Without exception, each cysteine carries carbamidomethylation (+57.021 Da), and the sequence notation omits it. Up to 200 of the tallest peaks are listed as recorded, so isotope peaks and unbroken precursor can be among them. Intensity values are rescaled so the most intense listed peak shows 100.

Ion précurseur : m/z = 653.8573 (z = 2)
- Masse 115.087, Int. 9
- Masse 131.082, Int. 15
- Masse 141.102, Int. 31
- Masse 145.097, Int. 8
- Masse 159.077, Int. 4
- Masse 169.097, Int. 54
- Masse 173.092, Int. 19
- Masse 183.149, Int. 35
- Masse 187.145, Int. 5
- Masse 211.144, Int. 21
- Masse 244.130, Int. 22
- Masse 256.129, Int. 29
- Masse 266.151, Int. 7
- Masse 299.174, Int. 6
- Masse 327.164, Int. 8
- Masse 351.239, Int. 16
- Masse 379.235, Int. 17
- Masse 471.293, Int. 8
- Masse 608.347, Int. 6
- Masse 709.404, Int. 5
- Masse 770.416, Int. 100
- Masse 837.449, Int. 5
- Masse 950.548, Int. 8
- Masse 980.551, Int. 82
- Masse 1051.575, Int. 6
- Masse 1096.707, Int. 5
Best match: SAPAPIPQATTPR
How sure: leaning
Other possibilities: -
Marked peaks: a2 (131.082); int(AP-CO) (141.102); int(AT-CO) (145.097); b2 (159.077); int(AP) (169.097); int(AT) (173.092); int(PI-CO) (183.149); int(PI) (211.144); b3 (256.129); int(PAP) (266.151); a4 (299.174); b4 (327.164); int(PAPI) (379.235); y7 (770.416); y9 (980.551); y10 (1051.575)

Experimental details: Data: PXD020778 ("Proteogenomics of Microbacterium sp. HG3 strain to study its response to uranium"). The sample originates from Microbacterium sp. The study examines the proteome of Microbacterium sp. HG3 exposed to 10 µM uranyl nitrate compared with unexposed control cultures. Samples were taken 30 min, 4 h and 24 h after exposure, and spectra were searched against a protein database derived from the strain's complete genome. Enzymatic digestion was performed using trypsin. What were the spectra measured on? Q Exactive HF.